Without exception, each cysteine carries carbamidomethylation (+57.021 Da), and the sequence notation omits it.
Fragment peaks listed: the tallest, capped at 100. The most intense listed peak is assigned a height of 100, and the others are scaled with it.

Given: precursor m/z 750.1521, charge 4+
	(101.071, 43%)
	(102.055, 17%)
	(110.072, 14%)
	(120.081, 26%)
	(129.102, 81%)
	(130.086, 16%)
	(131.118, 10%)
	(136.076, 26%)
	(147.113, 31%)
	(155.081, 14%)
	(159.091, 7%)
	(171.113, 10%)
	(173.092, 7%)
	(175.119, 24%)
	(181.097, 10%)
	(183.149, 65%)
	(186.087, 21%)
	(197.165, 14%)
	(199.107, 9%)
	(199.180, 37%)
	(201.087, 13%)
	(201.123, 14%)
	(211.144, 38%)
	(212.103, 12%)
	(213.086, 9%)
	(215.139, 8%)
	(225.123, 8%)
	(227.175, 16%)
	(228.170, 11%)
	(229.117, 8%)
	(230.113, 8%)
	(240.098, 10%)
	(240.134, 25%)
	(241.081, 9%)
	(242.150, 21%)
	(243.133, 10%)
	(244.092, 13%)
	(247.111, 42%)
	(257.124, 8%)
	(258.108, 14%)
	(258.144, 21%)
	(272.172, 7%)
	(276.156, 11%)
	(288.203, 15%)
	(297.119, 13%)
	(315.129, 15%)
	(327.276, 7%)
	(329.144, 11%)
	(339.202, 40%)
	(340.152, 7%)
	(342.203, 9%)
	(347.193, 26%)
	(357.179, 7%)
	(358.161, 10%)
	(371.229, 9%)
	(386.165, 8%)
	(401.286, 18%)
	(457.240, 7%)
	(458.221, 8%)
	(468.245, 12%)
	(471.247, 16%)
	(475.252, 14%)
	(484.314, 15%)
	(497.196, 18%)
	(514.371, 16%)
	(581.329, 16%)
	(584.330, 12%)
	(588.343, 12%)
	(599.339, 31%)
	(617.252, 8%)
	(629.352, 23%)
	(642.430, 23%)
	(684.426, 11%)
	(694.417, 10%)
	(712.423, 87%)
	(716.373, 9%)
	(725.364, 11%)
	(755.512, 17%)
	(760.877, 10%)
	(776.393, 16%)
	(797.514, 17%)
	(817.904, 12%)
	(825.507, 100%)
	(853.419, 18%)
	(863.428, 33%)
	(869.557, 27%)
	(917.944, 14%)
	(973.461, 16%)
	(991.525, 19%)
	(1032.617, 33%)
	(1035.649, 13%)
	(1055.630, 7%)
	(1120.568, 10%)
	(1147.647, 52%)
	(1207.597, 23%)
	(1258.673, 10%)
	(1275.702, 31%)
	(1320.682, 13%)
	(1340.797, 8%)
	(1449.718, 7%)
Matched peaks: {"147.11": "y1 +K", "276.16": "y2 +E", "347.19": "y3 +A", "475.25": "y4 +Q", "588.34": "y5 +L", "776.39": "y7 +GM", "863.43": "y8 +S", "991.53": "y9 +K", "1120.57": "y10 +E", "1207.60": "y11 +S", "1320.68": "y12 +L", "1449.72": "y13 +E", "725.36": "y13++", "760.88": "y14++ +A", "817.90": "y15++ +N", "853.42": "y16++ +A", "917.94": "y17++ +E", "371.23": "b3 +KLE", "484.31": "b4 +L", "599.34": "b5 +D", "712.42": "b6 +I", "825.51": "b7 +L", "1035.65": "b9 +PL", "129.10": "y1-H2O", "130.09": "y1-NH3", "258.14": "y2-H2O", "457.24": "y4-H2O", "458.22": "y4-NH3", "973.46": "y18-NH3++", "581.33": "b5-H2O", "694.42": "b6-H2O", "1275.70": "b11-NH3", "684.43": "a6", "797.51": "a7", "257.12": "internal ANA", "297.12": "internal EAN-H2O", "315.13": "internal EAN", "329.14": "internal QEA", "339.20": "internal PLQ", "340.15": "internal ELD-H2O", "342.20": "internal LDI", "358.16": "internal ELD", "386.17": "internal EANA", "468.25": "internal PLQE", "471.25": "internal LELD", "101.07": "imm. Q", "102.06": "imm. E"}
First choice: KLELDILPLQEANAELSEKSGMLQAEK
Estimated confidence: 99%
Modifications: none; Calculated mass: 2996.5740 Da; Error: +1.8 ppm; Share of listed intensity explained: 52%; Observed mass: 2996.579 Da; Stretches of unproven order: K1-E3, P8-L9, G21-M22

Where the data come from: Taxon: Homo sapiens. The study maps proteome changes in primary human peripheral blood mononuclear cells upon inflammatory stimulation and the counter-regulation by dexamethasone. This dataset holds the nuclear protein fraction of inflammation-stimulated cells from three donors, each split into four parts measured in duplicate. Sample conditions: material: peripheral blood mononuclear cells; treatment: inflammatory stimulation; extract: nuclear proteins; method: Q Exactive LC-MS/MS. For digestion, trypsin was used. The spectra were recorded with HCD fragmentation.